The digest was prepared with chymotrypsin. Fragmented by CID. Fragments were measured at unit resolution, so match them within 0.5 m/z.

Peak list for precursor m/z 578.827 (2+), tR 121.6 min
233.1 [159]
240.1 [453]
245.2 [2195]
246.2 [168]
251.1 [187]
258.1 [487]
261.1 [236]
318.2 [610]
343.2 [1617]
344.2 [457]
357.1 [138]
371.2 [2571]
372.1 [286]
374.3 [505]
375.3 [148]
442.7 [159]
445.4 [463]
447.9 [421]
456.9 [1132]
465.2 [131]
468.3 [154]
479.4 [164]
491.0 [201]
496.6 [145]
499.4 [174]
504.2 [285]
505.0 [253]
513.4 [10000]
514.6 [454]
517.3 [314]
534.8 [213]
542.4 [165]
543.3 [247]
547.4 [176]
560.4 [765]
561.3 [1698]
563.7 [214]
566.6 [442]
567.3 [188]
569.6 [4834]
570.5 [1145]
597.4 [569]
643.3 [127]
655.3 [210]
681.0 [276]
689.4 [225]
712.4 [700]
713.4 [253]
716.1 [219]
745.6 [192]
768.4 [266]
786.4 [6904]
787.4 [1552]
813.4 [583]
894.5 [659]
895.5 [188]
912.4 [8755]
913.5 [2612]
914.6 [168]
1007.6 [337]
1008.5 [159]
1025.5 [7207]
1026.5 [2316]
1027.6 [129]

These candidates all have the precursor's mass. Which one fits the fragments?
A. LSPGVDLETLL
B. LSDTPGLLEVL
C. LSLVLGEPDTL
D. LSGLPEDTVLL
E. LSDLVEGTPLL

D (LSGLPEDTVLL).

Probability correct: 99%
Annotated peaks: b9 912.4 | b10 1025.5 | y7 786.4 | p-H2O^2+ 569.6 | b9 13C 913.5 | b4 371.2 | b10 13C 1026.5 | y2 245.2 | a4 343.2 | y7 13C 787.4 | y5 560.4 | b7 712.4 | b9-H2O 894.5 | b8 813.4 | b6 597.4 | b3 258.1 | y4 445.4 | y3 344.2 | b3-H2O 240.1 | b10-H2O 1007.6 | b4 13C 372.1 | y7-H2O 768.4 | b7 13C 713.4 | y6 689.4 | b9-H2O 13C 895.5 | b10-H2O 13C 1008.5 | b5 468.3